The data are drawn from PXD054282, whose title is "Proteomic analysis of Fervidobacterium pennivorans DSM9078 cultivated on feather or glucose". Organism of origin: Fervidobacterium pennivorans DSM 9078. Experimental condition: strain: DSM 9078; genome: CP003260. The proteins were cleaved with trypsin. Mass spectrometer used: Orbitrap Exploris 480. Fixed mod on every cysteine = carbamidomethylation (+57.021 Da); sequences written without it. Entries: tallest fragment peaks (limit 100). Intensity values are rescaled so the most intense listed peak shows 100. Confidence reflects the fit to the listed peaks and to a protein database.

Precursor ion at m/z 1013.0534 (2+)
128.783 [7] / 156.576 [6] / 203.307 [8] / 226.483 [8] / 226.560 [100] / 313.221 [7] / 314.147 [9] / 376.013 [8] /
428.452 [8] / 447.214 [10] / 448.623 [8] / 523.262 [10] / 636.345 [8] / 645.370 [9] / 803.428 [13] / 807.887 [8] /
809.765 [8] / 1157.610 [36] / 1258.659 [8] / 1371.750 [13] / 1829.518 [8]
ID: AGGAGLGGILTPTGVGTVVENGK
ID confidence: probable, 90%
Modified residues: none; Theoretical neutral mass: 2024.0902 Da; Precursor error: +1.0 ppm; Explained intensity: 36%; Cleavages seen: 6 of 22; Source protein: 3-oxoacid CoA-transferase, A subunit (Ferpe_0536, H9UAY1); Position in protein: 107-129; Neutral mass: 2024.092 Da; Order not fixed by the main ion series: A1-G5, L6-I9, P12-V15, G16-V19, E20-K23
Fragment assignments: y4 = 447.214 | y8 = 803.428 | y12 = 1157.610 | y13 = 1258.659 | y14 = 1371.750 | b5 = 314.147 | b8-H2O = 523.262 | b9-H2O = 636.345